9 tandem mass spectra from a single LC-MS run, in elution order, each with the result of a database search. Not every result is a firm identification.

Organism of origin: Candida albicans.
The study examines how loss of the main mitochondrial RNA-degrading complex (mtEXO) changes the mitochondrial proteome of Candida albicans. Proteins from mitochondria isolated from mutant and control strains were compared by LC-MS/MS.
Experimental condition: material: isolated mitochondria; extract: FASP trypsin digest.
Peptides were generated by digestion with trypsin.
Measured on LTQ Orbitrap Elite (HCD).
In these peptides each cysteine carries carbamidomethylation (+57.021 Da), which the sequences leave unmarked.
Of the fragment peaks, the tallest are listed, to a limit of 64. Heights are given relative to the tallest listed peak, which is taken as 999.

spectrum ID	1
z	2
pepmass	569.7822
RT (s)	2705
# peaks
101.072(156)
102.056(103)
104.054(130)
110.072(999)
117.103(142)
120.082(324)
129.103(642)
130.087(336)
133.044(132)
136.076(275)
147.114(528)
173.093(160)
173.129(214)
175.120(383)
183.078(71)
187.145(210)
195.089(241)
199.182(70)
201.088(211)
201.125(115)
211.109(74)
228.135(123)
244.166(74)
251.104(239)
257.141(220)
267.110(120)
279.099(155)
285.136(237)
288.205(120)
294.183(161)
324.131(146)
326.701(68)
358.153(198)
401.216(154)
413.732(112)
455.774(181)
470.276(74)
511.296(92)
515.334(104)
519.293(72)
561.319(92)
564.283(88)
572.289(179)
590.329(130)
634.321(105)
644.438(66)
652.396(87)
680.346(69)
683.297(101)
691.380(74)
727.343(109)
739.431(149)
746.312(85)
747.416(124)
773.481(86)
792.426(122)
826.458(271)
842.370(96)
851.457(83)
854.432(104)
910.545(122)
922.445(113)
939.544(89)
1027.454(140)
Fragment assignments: 147.114 (y1+ +K), 294.183 (y2+ +F), 854.432 (y8+), 285.136 (b2+ +HF), 746.312 (b7+), 129.103 (y1-H2O+), 130.087 (y1-NH3+), 257.141 (a2+), 110.072 (immonium H), 120.082 (immonium F)
Shortlist:
#1 HFTGSTDVFK (prob. 70%)

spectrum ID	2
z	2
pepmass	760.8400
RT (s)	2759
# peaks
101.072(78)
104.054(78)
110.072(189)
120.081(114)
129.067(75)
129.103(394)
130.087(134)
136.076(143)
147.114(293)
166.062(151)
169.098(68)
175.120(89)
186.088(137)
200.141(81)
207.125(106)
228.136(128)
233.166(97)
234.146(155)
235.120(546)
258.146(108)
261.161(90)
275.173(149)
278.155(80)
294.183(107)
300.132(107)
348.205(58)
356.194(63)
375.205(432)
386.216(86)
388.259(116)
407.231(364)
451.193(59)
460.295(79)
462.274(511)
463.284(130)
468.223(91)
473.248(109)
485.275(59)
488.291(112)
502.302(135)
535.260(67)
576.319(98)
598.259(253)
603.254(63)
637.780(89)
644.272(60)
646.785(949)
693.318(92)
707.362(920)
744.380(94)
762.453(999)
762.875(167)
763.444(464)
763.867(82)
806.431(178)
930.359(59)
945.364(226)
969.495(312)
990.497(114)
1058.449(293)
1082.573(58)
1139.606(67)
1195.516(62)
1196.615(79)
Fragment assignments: 147.114 (y1+ +K), 234.146 (y2+ +S), 644.272 (y5+ +E[Cation:Na]QM), 945.364 (y8+ +ADD), 1058.449 (y9+ +L), 1195.516 (y10+ +H), 598.259 (y10++), 646.785 (y11++ +P), 576.319 (b5+), 129.103 (y1-H2O+), 130.087 (y1-NH3+), 637.780 (y11-H2O++), 348.205 (int. PHL), 101.072 (immonium Q), 104.054 (immonium M), 110.072 (immonium H)
Shortlist:
#1 IDPHLADDEQMSK, carrying a sodium ion in place of a proton (+21.982 Da) at an undetermined site (prob. 90%)

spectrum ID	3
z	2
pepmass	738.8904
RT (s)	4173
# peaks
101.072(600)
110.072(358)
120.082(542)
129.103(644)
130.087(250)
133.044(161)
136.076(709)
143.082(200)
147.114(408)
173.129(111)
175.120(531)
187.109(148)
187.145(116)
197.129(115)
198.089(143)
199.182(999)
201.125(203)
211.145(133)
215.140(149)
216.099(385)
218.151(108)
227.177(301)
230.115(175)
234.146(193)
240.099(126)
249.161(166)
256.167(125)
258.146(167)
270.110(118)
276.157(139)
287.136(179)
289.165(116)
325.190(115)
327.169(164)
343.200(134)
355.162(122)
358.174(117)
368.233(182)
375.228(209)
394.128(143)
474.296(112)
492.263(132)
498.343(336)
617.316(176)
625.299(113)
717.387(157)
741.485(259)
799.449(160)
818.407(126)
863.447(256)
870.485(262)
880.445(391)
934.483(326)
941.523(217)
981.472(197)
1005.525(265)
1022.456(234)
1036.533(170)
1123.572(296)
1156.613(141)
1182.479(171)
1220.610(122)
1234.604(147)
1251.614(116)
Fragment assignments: 175.120 (y1+ +R), 492.263 (y4+ +AM[Oxidation]V), 863.447 (y8+), 934.483 (y9+ +A), 1005.525 (y10+ +A), 1220.610 (y12+ +SQ), 143.082 (b2+ +AA), 256.167 (b3+ +I), 343.200 (b4+ +S), 799.449 (y8-CH4SO+), 870.485 (y9-CH4SO+), 941.523 (y10-CH4SO+), 1156.613 (y12-CH4SO+), 325.190 (b4-H2O+), 101.072 (immonium Q)
Shortlist:
#1 AAISQAASNAVAM[Oxidation]VR picked at isotope +1 (prob. 90%)
Explained intensity: 24%; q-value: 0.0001

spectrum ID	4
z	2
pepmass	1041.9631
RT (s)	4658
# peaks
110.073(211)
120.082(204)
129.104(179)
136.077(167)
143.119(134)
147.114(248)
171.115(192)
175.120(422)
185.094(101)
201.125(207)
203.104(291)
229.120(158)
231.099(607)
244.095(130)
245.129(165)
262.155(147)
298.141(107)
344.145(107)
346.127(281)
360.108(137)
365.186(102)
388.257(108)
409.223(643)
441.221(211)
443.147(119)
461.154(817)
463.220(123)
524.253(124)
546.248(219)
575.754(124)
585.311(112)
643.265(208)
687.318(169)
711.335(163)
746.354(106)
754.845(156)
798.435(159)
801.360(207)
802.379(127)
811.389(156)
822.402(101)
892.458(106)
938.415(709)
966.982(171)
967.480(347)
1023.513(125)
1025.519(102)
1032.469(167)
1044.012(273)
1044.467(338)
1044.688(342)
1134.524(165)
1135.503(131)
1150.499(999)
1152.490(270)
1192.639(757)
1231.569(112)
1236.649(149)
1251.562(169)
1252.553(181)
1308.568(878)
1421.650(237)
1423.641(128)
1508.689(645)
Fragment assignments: 175.120 (y1+ +R), 262.155 (y2+ +S), 409.223 (y3+ +F), 524.253 (y4+ +D), 687.318 (y5+ +Y), 801.360 (y6+ +N), 938.415 (y7+ +H), 1150.499 (y9+ +PD), 575.754 (y9++), 1251.562 (y10+ +T), 1308.568 (y11+ +G), 1421.650 (y12+ +L), 711.335 (y12++), 1508.689 (y13+ +S), 754.845 (y13++), 811.389 (y14++ +I), 231.099 (b2+ +TE), 346.127 (b3+ +D), 461.154 (b4+ +D), 245.129 (y2-NH3+), 802.379 (y14-H2O++), 443.147 (b4-H2O+), 643.265 (b6-H2O+), 203.104 (a2+), 1032.469 (precursor-H2O++), 143.119 (int. LG-CO), 171.115 (int. LG), 201.125 (int. IS), 229.120 (int. DI), 344.145 (int. DDI), 360.108 (int. EDD), 110.073 (immonium H), 120.082 (immonium F), 136.077 (immonium Y)
Shortlist:
#1 TEDDISLGTPDHNYDFSR picked at isotope +1 (prob. 99%)
Explained intensity: 64%; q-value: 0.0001

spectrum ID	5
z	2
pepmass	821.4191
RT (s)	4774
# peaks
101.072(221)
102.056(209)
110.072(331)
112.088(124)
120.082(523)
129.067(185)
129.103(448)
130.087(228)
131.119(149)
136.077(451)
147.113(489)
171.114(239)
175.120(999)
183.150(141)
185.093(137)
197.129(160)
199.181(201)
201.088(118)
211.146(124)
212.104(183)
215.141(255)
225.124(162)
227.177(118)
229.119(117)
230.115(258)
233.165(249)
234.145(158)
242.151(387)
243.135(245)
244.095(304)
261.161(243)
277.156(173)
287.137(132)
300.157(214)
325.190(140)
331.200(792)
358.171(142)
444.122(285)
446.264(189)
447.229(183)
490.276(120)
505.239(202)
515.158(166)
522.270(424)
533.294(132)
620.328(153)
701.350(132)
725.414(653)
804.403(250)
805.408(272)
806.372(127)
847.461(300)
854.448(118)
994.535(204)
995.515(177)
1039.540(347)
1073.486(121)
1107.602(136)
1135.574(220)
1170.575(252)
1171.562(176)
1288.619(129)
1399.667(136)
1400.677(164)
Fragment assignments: 175.120 (y1+ +R), 725.414 (y6+), 854.448 (y7+ +E), 1039.540 (y9+ +GQ), 1170.575 (y10+ +M), 242.151 (b2+ +LQ), 225.124 (b2-NH3+), 325.190 (b3-H2O+), 358.171 (int. QTQ), 101.072 (immonium Q), 102.056 (immonium E), 112.088 (immonium R-NH3)
Shortlist:
#1 LQTQMGQEPPAWVR picked at isotope +1 (prob. 90%)
Explained intensity: 24%; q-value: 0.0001

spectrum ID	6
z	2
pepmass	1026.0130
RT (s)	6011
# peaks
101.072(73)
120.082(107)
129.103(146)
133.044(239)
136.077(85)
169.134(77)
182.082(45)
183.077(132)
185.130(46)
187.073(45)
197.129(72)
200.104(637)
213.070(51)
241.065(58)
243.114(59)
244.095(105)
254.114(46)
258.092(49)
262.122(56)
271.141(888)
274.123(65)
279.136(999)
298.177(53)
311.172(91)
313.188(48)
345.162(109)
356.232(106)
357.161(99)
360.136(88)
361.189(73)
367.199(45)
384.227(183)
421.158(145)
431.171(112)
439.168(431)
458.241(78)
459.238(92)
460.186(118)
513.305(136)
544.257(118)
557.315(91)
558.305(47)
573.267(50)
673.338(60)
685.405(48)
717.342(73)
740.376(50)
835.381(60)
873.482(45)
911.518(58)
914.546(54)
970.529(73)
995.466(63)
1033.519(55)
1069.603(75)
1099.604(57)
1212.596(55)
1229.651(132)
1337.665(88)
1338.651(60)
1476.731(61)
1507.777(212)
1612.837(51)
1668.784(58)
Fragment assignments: 182.082 (y1+ +Y), 279.136 (y2+ +P), 439.168 (y3+ +C), 995.466 (y8+), 1507.777 (y13+), 200.104 (b2+ +AQ), 271.141 (b3+ +A), 384.227 (b4+ +L), 544.257 (b5+ +C), 740.376 (b7+ +PV), 1612.837 (b15+), 421.158 (y3-H2O+), 183.077 (b2-NH3+), 254.114 (b3-NH3+), 367.199 (b4-NH3+), 356.232 (a4+), 169.134 (int. PV-CO), 185.130 (int. AL), 197.129 (int. PV), 258.092 (int. CP), 262.122 (int. NF), 274.123 (int. LC), 298.177 (int. PVT), 311.172 (int. PVN), 313.188 (int. QAL), 345.162 (int. ALC), 357.161 (int. CPV), 361.189 (int. VNF), 458.241 (int. PVNF), 513.305 (int. PVTSK), 557.315 (int. PVNFV), 717.342 (int. PVNFVC), 101.072 (immonium Q), 120.082 (immonium F), 133.044 (immonium C(cam)), 136.077 (immonium Y)
Shortlist:
#1 AQALCPVTSKPVNFVCPY (prob. 99%)
Explained intensity: 74%; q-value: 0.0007

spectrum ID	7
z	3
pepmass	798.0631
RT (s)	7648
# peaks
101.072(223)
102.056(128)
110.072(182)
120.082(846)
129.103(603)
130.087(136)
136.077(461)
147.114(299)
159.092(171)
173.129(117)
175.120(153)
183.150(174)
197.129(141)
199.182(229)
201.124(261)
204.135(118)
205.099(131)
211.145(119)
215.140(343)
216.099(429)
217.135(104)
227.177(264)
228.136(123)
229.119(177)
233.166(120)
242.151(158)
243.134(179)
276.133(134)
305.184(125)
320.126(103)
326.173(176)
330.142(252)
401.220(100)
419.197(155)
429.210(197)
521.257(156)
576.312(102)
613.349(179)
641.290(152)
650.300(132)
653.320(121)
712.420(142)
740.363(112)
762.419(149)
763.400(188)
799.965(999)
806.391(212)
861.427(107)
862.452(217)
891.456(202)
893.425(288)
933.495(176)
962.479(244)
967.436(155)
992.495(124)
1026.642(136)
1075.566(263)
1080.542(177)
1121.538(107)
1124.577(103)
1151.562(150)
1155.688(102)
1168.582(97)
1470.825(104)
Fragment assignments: 175.120 (y1+ +R), 576.312 (y5+), 762.419 (y7+ +SV), 891.456 (y8+ +E), 653.320 (b5+), 861.427 (y15-NH3++), 806.391 (b13-H2O++), 102.056 (immonium E), 110.072 (immonium H), 120.082 (immonium F)
Shortlist:
#1 KICNHPFVFEEVESVLNSSR picked at isotope +1 (prob. 65%)
#2 KICN[Deamidated]HPFVFEEVESVLNSSR (prob. 20%)
Either deamidation, or the instrument picked a heavier isotope.

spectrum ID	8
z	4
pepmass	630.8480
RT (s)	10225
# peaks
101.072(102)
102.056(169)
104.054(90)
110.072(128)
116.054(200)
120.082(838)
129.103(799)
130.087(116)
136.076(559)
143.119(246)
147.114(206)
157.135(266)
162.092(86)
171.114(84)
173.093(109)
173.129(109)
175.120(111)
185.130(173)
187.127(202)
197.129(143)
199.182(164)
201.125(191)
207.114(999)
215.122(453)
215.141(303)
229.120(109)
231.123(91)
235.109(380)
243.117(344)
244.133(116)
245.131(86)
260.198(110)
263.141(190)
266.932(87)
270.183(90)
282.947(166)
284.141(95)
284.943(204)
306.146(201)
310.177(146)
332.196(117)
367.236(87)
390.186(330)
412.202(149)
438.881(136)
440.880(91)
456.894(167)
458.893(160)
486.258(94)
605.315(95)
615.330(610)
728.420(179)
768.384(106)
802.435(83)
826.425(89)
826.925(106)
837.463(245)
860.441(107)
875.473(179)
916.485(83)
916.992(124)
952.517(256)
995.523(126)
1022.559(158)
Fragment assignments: 147.114 (y1+ +K), 310.177 (y2+ +Y), 952.517 (y8+), 802.435 (y14++), 916.485 (y16++ +LD), 235.109 (b2+ +SF), 306.146 (b3+ +A), 129.103 (y1-H2O+), 130.087 (y1-NH3+), 837.463 (y7-H2O+), 207.114 (a2+), 270.183 (int. LGV), 332.196 (int. FAL), 102.056 (immonium E), 110.072 (immonium H), 120.082 (immonium F), 136.076 (immonium Y), 916.992 (y16++ 13C)
Shortlist:
#1 SFALLGVLDSALDKHPGLFEVYK picked at isotope +1 (prob. 90%)
Explained intensity: 42%; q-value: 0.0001

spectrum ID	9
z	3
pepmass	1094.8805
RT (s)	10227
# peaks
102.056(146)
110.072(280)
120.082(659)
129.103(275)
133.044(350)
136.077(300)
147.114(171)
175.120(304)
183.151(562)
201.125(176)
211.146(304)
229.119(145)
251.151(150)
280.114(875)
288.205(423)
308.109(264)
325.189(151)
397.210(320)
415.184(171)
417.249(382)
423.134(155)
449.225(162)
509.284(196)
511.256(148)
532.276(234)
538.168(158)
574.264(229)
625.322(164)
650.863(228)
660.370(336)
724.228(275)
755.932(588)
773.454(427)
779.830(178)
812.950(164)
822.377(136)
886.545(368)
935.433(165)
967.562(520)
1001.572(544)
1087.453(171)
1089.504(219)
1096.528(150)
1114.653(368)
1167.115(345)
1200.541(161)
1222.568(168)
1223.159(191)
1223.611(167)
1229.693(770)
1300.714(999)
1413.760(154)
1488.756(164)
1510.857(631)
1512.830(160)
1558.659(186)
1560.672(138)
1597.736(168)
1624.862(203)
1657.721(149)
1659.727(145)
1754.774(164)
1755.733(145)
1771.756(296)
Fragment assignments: 175.120 (y1+ +R), 288.205 (y2+ +L), 417.249 (y3+ +E), 532.276 (y4+ +D), 660.370 (y5+ +K), 773.454 (y6+ +I), 886.545 (y7+ +I), 1001.572 (y8+ +D), 1114.653 (y9+ +L), 1229.693 (y10+ +D), 1300.714 (y11+ +A), 650.863 (y11++), 1510.857 (y13+ +PI), 755.932 (y13++), 812.950 (y14++ +N), 1223.159 (y21++), 308.109 (b2+ +CF), 423.134 (b3+ +D), 538.168 (b4+ +D), 724.228 (b6+ +AD), 1087.453 (b9+ +IIH), 1200.541 (b10+ +I), 1558.659 (b13+ +NDE), 779.830 (b13++), 1657.721 (b14+ +V), 1771.756 (b15+ +N), 133.044 (a1+), 280.114 (a2+), 183.151 (int. PI-CO), 201.125 (int. DI-CO), 211.146 (int. PI), 229.119 (int. DI), 251.151 (int. IH), 325.189 (int. NPI), 397.210 (int. PIAD), 415.184 (int. DADI), 625.322 (int. PIADLD), 102.056 (immonium E), 110.072 (immonium H), 120.082 (immonium F)
Shortlist:
#1 CFDDADIIHINDEVNPIADLDIIKDELR picked at isotope +1 (prob. 99%)
Explained intensity: 74%; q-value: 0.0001